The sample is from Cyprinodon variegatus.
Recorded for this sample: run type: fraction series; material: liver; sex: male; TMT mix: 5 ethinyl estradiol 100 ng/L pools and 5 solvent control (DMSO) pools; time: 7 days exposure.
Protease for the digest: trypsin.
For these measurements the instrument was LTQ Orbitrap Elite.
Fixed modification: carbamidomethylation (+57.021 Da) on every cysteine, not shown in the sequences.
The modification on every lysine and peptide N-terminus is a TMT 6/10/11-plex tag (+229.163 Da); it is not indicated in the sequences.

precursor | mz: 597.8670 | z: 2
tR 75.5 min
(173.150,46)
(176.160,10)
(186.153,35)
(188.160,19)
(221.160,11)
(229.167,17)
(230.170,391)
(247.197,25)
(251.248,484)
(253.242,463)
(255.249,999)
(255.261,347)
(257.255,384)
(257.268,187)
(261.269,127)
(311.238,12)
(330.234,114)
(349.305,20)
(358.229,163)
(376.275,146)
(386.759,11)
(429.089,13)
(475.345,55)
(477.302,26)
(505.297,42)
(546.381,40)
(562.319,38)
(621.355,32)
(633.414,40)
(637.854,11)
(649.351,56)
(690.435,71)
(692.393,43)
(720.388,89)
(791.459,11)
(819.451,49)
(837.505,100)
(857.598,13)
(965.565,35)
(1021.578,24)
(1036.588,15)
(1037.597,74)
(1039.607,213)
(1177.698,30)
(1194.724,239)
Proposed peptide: QFGSAVK
Match probability: 99%
Modifications: only the fixed ones
Calculated monoisotopic mass: 1193.7174 Da
Error: +1.7 ppm
Share of listed intensity explained: 32%
Bonds covered: 6 of 6
Species: Cyprinodon variegatus
Precursor neutral mass: 1193.719 Da
Order not fixed by the main ion series: none
Peak assignments: intact tag 230.170, a1 330.234, b1 358.229, y1 376.275, y2 475.345, a2 477.302, b2 505.297, y3 546.381, b3 562.319, a4 621.355, y4 633.414, b4 649.351, y5 690.435, a5 692.393, b5 720.388, a6 791.459, b6 819.451, y6 837.505, precursor 1194.724